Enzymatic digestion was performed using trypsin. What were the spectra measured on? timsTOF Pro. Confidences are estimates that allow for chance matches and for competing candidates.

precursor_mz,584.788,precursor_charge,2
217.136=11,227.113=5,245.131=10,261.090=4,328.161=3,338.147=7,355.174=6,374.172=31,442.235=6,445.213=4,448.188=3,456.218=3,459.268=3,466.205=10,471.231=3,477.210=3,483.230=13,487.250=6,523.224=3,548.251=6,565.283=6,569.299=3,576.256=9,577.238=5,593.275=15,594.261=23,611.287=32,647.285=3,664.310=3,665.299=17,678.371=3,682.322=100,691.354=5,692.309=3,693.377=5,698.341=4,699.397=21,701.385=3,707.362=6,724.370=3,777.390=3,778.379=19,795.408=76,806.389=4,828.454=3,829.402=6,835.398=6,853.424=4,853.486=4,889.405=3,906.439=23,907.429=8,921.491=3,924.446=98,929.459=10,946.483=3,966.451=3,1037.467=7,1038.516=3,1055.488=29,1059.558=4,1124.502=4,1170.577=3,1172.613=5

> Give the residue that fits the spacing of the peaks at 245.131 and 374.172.
Delta = 129.041; match: glutamate (E) (residue mass 129.043).

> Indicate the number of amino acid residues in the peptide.
The peptide has 10 residues.

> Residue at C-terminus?
Alanine, symbol A.

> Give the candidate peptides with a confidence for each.
LMEIAQQQHA
P(correct): 99%

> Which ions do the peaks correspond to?
217.136 a2; 227.113 y2; 245.131 b2; 261.090 internal ME; 328.161 internal AQQ; 338.147 y3-NH3; 355.174 y3; 374.172 b3; 445.213 internal MEIA; 456.218 internal AQQQ; 466.205 y4-NH3; 483.230 y4; 487.250 b4; 594.261 y5-NH3; 611.287 y5; 665.299 y6-NH3; 682.322 y6; 778.379 y7-NH3; 795.408 y7; 906.439 y8-H2O; 907.429 y8-NH3; 924.446 y8; 1037.467 y9-H2O; 1055.488 y9

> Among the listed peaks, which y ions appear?
y2, y3, y4, y5, y6, y7, y8 and y9.